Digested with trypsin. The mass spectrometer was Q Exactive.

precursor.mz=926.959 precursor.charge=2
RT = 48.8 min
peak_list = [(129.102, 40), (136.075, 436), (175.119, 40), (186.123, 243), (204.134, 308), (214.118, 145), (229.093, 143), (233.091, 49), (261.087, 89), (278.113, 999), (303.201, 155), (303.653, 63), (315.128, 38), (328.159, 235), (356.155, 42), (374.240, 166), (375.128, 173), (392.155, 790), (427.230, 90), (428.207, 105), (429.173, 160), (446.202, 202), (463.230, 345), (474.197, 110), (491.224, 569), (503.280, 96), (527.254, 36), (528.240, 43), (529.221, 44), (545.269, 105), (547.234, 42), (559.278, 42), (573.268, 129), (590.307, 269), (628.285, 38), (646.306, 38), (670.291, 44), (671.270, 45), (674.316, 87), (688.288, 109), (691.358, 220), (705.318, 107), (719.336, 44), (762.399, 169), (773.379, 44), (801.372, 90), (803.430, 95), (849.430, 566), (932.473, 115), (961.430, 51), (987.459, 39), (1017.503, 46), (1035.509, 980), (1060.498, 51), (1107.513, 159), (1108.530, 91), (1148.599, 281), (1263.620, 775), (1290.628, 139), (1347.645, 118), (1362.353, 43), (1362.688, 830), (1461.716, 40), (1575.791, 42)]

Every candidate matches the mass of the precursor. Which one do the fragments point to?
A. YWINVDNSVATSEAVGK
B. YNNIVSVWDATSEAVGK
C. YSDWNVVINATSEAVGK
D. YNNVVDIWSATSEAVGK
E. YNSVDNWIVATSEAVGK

D
b and y ions with a match: 9 for A, 11 for B, 8 for C, 16 for D and 10 for E.

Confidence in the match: secure, 99%
Matched peaks: 129.10 = y1-18, 136.08 = imm Y, 186.12 = y2-18, 204.13 = y2, 214.12 = int NV, 229.09 = int NN, 261.09 = b2-17, 278.11 = b2, 303.20 = y3, 328.16 = int NNV, 374.24 = y4, 375.13 = b3-17, 392.16 = b3, 427.23 = int NNVV, 446.20 = int WSAT, 463.23 = a4, 474.20 = b4-17, 491.22 = b4, 503.28 = y5, 573.27 = b5-17, 590.31 = y6, 688.29 = b6-17, 691.36 = y7, 705.32 = b6, 762.40 = y8, 801.37 = b7-17, 849.43 = y9, 987.46 = b8-17, 1017.50 = y10-18, 1035.51 = y10, 1148.60 = y11, 1362.69 = y13, 1575.79 = y15